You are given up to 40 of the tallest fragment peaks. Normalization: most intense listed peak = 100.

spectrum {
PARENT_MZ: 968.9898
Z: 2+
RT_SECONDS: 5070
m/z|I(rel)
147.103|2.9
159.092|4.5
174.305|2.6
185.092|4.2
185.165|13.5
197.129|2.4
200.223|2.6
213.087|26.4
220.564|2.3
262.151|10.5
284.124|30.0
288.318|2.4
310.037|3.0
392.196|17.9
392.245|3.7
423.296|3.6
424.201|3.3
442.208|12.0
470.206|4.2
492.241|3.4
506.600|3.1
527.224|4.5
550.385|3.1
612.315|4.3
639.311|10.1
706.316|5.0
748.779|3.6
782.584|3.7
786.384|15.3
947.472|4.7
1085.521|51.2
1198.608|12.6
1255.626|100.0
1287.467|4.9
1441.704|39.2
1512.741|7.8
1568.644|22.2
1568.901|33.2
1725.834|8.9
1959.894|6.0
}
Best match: IVPDAWGLDALFFTESR
Conf.: 99%
Also possible: none
Molecular formula: C91H133N21O26
Monoisotopic mass: 1935.9731 Da
Mass error: -4.1 ppm
Matched intensity: 68%
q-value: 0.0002
Explained peaks:
262.151 y2
492.241 y4
639.311 y5
786.384 y6
1085.521 y9
1198.608 y10
1255.626 y11
1441.704 y12
1512.741 y13
185.165 a2
185.092 int. PD-CO
197.129 int. VP
213.087 int. PD
284.124 int. PDA
470.206 int. PDAW
527.224 int. PDAWG
159.092 immonium W

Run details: The specimen is from Schistosoma mansoni. Experimental condition: material: esophageal fragment; time: adult, 45 days after mouse infection. Proteolytic enzyme: trypsin.